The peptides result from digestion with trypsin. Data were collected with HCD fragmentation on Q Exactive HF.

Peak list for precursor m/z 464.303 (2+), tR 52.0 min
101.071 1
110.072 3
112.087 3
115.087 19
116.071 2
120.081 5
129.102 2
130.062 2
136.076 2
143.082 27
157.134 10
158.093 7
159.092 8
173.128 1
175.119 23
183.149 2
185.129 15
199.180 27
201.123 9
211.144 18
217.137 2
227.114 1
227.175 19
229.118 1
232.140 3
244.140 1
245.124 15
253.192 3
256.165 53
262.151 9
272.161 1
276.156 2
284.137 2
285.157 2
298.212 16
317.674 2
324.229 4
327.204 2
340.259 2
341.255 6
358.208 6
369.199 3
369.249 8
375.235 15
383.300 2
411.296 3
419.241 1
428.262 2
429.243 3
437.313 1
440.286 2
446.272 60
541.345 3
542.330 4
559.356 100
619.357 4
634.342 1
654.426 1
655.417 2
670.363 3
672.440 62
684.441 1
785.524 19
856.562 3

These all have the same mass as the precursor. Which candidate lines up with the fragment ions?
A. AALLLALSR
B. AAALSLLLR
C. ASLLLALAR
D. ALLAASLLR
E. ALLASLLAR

Selected: A, AALLLALSR. Ion types: b and y; matched: 11 for A, 5 for B, 3 for C, 7 for D and 6 for E.

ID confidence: 0.99
Explained peaks:
* 112.09 = imm. R-NH3
* 115.09 = a2
* 143.08 = b2
* 157.13 = internal-AL-CO
* 158.09 = y1-NH3
* 173.13 = internal-LS-CO
* 175.12 = y1
* 185.13 = internal-AL
* 199.18 = internal-LL-CO
* 201.12 = internal-LS
* 227.18 = internal-LL
* 244.14 = y2-H2O
* 245.12 = y2-NH3
* 256.17 = b3
* 262.15 = y2
* 272.16 = internal-ALS
* 298.21 = internal-ALL
* 340.26 = internal-LLL
* 341.26 = a4
* 358.21 = y3-NH3
* 369.25 = b4
* 375.24 = y3
* 411.30 = internal-ALLL
* 428.26 = y4-H2O
* 429.24 = y4-NH3
* 446.27 = y4
* 541.35 = y5-H2O
* 542.33 = y5-NH3
* 559.36 = y5
* 654.43 = y6-H2O
* 655.42 = y6-NH3
* 672.44 = y6
* 785.52 = y7
* 856.56 = y8